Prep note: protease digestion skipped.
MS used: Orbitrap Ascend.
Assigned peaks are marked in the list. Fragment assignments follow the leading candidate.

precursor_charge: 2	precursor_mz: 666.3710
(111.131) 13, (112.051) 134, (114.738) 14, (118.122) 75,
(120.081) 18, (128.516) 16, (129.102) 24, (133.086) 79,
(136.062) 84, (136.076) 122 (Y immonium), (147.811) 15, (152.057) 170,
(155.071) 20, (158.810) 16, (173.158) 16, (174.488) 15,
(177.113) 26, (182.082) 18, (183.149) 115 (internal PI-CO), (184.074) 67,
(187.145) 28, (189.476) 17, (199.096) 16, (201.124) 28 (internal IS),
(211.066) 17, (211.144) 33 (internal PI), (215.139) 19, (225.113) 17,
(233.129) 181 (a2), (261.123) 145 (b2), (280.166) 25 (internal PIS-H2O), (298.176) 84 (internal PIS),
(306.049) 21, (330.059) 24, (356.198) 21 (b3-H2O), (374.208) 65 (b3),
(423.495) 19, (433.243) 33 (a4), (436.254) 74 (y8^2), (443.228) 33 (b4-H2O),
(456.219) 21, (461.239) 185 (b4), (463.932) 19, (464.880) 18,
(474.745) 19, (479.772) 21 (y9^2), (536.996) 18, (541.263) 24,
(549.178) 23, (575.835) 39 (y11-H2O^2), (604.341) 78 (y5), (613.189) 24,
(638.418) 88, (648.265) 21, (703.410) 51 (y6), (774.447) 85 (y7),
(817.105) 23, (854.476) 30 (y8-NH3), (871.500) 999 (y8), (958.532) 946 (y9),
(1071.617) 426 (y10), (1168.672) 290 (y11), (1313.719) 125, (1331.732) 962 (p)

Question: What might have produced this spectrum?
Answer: YPISPAVSRTQL
Reliability: 0.99

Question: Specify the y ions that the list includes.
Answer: y5, y6, y7, y8, y9, y10 and y11.

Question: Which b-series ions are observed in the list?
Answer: b2, b3 and b4.

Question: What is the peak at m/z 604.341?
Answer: The signal at m/z 604.341 corresponds to y5, namely the last 5 residues (SRTQL), charge 1+.